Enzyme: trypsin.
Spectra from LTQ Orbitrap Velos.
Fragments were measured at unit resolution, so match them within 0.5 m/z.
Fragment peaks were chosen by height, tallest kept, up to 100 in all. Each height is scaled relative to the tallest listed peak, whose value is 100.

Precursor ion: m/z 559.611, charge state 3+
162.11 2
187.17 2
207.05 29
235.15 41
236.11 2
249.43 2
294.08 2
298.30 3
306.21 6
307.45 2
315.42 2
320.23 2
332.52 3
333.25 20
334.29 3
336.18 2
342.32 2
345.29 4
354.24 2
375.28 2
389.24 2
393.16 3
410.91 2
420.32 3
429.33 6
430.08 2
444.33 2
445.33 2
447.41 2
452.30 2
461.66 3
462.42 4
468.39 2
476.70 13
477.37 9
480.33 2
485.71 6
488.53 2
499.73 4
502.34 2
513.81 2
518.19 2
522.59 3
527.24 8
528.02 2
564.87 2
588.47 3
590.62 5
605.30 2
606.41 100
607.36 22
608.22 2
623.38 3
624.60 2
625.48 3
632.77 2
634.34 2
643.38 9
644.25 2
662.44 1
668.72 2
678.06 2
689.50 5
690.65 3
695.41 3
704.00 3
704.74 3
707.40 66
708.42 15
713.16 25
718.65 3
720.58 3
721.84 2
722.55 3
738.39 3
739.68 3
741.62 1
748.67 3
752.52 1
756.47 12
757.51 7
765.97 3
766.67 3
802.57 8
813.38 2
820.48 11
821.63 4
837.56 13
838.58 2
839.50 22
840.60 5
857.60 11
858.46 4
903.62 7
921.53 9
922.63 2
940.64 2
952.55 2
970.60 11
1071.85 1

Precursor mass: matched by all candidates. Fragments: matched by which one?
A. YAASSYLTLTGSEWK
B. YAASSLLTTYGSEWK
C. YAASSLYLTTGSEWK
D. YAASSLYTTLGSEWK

Option A, YAASSYLTLTGSEWK.

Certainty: 99%
Fragment ions:
333.25 y(2)+
606.41 y(5)+
707.40 y(6)+
820.48 y(7)+
921.53 y(8)+
235.15 b(2)+
306.21 b(3)+
393.16 b(4)+
643.38 b(6)+
756.47 b(7)+
857.60 b(8)+
429.33 b(8)++
970.60 b(9)+
765.97 b(14)++
713.16 y(13)-H2O++
738.39 b(7)-H2O+
839.50 b(8)-H2O+
952.55 b(9)-H2O+
607.36 y(5)+ M+1
644.25 b(6)+ M+1
708.42 y(6)+ M+1
821.63 y(7)+ M+1
840.60 b(8)-H2O+ M+1
858.46 b(8)+ M+1
922.63 y(8)+ M+1